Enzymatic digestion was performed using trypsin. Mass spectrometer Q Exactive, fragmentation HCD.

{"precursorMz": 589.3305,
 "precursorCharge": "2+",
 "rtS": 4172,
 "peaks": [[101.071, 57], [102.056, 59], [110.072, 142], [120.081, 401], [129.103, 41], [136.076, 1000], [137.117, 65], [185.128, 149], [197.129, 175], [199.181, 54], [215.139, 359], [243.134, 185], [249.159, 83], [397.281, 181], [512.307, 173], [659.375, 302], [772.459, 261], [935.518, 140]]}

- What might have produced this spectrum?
  ELYLFDVLR(+10) (99%)

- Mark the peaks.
  185.128 (y1), 397.281 (y3), 512.307 (y4), 659.375 (y5), 772.459 (y6), 935.518 (y7), 243.134 (b2), 102.056 (a1), 215.139 (a2), 120.081 (immonium F), 136.076 (immonium Y)

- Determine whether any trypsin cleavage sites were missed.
  No missed sites.

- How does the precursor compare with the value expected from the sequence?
  The theoretical value, m/z 589.3282, yields a relative error of +3.9 ppm.

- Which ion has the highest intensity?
  You are looking at immonium Y at m/z 136.076, which corresponds to the immonium ion of tyrosine.

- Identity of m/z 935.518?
  Assignment for m/z 935.518: y7, i.e. the last 7 residues (YLFDVLR), charge 1+.